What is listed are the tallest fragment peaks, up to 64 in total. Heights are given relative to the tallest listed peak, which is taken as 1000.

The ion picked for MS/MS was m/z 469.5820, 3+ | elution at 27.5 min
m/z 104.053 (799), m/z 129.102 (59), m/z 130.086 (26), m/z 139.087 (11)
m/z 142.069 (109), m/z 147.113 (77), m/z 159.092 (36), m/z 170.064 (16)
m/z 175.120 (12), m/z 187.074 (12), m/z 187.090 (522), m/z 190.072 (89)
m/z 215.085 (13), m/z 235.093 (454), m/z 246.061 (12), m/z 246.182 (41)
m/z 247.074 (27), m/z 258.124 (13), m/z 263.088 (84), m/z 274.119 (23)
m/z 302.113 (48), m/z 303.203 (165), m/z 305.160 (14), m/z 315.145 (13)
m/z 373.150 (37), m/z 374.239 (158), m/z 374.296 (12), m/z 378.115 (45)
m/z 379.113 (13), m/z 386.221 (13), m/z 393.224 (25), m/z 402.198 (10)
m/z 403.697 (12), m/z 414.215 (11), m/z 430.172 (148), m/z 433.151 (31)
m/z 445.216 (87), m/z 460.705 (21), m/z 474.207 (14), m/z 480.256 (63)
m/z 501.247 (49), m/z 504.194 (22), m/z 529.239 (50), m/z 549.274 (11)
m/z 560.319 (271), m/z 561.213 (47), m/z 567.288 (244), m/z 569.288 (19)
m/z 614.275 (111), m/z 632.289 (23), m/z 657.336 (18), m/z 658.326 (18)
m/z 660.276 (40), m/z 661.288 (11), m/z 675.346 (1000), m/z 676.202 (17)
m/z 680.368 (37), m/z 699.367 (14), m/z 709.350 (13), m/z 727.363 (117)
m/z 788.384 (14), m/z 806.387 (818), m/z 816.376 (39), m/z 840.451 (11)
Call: KDASPDLISSAFR
Certainty: 0.90
Modifications: none | Formula: C61H99N17O21 | Error: +2.9 ppm | Explained intensity: 11% | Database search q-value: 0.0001 | Organism: Akkermansia muciniphila
Peak identities:
m/z 104.053 (799) <unassigned>, m/z 129.102 (59) <unassigned>, m/z 130.086 (26) <unassigned>, m/z 139.087 (11) <unassigned>
m/z 142.069 (109) <unassigned>, m/z 147.113 (77) <unassigned>, m/z 159.092 (36) <unassigned>, m/z 170.064 (16) <unassigned>
m/z 175.120 (12) <y1>, m/z 187.074 (12) <unassigned>, m/z 187.090 (522) <unassigned>, m/z 190.072 (89) <unassigned>
m/z 215.085 (13) <unassigned>, m/z 235.093 (454) <unassigned>, m/z 246.061 (12) <unassigned>, m/z 246.182 (41) <unassigned>
m/z 247.074 (27) <unassigned>, m/z 258.124 (13) <unassigned>, m/z 263.088 (84) <unassigned>, m/z 274.119 (23) <unassigned>
m/z 302.113 (48) <unassigned>, m/z 303.203 (165) <unassigned>, m/z 305.160 (14) <y2-NH3>, m/z 315.145 (13) <unassigned>
m/z 373.150 (37) <unassigned>, m/z 374.239 (158) <unassigned>, m/z 374.296 (12) <unassigned>, m/z 378.115 (45) <unassigned>
m/z 379.113 (13) <unassigned>, m/z 386.221 (13) <unassigned>, m/z 393.224 (25) <y3>, m/z 402.198 (10) <b4>
m/z 403.697 (12) <unassigned>, m/z 414.215 (11) <unassigned>, m/z 430.172 (148) <unassigned>, m/z 433.151 (31) <unassigned>
m/z 445.216 (87) <unassigned>, m/z 460.705 (21) <unassigned>, m/z 474.207 (14) <unassigned>, m/z 480.256 (63) <y4>
m/z 501.247 (49) <unassigned>, m/z 504.194 (22) <unassigned>, m/z 529.239 (50) <unassigned>, m/z 549.274 (11) <y5-H2O>
m/z 560.319 (271) <unassigned>, m/z 561.213 (47) <unassigned>, m/z 567.288 (244) <y5>, m/z 569.288 (19) <unassigned>
m/z 614.275 (111) <b6>, m/z 632.289 (23) <unassigned>, m/z 657.336 (18) <unassigned>, m/z 658.326 (18) <unassigned>
m/z 660.276 (40) <unassigned>, m/z 661.288 (11) <unassigned>, m/z 675.346 (1000) <unassigned>, m/z 676.202 (17) <unassigned>
m/z 680.368 (37) <y6>, m/z 699.367 (14) <a7>, m/z 709.350 (13) <b7-H2O>, m/z 727.363 (117) <b7>
m/z 788.384 (14) <unassigned>, m/z 806.387 (818) <unassigned>, m/z 816.376 (39) <unassigned>, m/z 840.451 (11) <b8>
Another precursor seems to contribute: MMDWAGVK, 2+, precursor 469.22. Ions: y1 147.11, y2 246.18, b2 263.09, y3 303.20, y4 374.24, b3 378.12, y5 560.32, y6 675.35, y7 806.39

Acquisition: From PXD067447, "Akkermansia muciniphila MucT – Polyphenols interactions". Biological source: Akkermansia muciniphila ATCC BAA-835. The sample: strain: MucT (ATCC BAA-835); material: cells; medium: basal medium; treatment: vehicle control; time: 12 h. Enzymatic digestion was performed using trypsin. Mass spectrometer Orbitrap Exploris 480, fragmentation HCD.